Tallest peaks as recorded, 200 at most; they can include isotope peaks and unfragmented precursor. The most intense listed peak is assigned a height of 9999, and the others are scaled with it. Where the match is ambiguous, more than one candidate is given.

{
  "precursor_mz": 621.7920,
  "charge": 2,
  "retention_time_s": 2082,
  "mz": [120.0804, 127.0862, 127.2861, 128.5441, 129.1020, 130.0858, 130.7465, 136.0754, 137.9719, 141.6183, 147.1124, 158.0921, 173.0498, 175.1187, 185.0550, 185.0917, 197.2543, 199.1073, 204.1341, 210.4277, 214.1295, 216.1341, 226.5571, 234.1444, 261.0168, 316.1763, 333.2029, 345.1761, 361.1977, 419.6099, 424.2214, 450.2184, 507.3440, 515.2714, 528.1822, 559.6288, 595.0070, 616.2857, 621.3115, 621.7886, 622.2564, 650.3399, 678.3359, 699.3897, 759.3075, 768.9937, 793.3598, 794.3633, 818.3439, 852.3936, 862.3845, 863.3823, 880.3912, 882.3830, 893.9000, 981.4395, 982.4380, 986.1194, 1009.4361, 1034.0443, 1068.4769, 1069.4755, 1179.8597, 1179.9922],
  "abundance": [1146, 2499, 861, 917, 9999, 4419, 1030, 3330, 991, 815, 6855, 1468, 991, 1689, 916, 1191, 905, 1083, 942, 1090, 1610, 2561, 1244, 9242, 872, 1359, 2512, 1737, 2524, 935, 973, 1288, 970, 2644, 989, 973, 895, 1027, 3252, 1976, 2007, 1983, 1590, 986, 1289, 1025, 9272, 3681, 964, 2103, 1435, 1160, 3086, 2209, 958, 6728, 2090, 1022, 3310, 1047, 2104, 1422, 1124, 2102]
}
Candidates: {"(cam)-RFPGYDSESK": "90%"}
PTMs: carbamidomethylation on the N-terminus
Error: +1.4 ppm
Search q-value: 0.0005
Observed mass: 1241.569 Da
Order taken from the database: P3-G4
Annotated peaks: 120.0804: Imm-F | 129.1020: y1-H2O | 130.0858: y1-NH3 | 136.0754: Imm-Y | 147.1124: y1 | 214.1295: b1 | 216.1341: y2-H2O | 234.1444: y2 | 333.2029: a2 | 345.1761: y3-H2O | 361.1977: b2 | 450.2184: y4 | 515.2714: b4 | 621.7886: prec^2 | 650.3399: a5 | 678.3359: b5 | 793.3598: b6 | 794.3633: b6 13C | 852.3936: a7 | 862.3845: b7-H2O | 863.3823: b7-H2O 13C | 880.3912: b7 | 882.3830: y8 | 981.4395: a8 | 982.4380: a8 13C | 1009.4361: b8

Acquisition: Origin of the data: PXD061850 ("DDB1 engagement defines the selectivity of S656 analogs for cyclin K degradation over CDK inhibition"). Taxon: Homo sapiens. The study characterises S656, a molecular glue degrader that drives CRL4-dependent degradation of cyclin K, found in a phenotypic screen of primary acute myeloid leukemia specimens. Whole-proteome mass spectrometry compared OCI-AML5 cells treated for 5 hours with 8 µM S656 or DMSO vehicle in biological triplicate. Recorded for this sample: strain: OCI-AML5; material: cells. The peptides come from proteins digested with trypsin. Instrument = Q Exactive HF; fragmentation = HCD.